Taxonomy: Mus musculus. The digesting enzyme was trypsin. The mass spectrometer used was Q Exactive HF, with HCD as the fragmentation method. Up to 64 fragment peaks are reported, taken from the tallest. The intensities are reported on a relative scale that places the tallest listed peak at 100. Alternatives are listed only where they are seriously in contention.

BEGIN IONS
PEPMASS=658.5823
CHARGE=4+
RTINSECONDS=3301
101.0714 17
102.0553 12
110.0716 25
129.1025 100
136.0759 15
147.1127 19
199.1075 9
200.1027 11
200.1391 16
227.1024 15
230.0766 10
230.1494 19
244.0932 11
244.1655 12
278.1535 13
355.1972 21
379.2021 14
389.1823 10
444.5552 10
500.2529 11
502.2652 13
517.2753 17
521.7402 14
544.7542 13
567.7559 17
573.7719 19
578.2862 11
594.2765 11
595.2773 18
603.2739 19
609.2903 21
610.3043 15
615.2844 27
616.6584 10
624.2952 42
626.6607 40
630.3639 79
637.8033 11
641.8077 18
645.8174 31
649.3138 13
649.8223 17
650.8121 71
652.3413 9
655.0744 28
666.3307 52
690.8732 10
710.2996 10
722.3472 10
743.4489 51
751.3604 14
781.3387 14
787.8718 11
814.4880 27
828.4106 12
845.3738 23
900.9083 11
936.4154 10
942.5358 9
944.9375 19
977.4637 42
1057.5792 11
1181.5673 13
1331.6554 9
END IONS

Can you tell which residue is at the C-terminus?
M (methionine).

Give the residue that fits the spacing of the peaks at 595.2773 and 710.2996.
A difference of 115.0223 is observed; it matches aspartate (D), residue mass 115.0269.

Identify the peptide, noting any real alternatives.
KPYQLIAQDNEPEKPVADSETKM - 99%

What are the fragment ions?
immonium Q = 101.07, immonium E = 102.06, immonium Y = 136.08, y2 = 278.15, int PEK = 355.20, y3 = 379.20, int PYQ = 389.18, y12+++ = 444.56, b4-NH3 = 500.25, int PYQL = 502.27, b4 = 517.28, y5 = 595.28, y11-NH3++ = 609.29, b5 = 630.36, y12++ = 666.33, y6 = 710.30, y13-NH3++ = 722.35, b6 = 743.45, y7 = 781.34, y14++ = 787.87, b7 = 814.49, y15++ = 845.37, y16-NH3++ = 900.91, y17-NH3++ = 936.42, b8 = 942.54, y17++ = 944.94, y9 = 977.46, b9 = 1057.58, y12 = 1331.66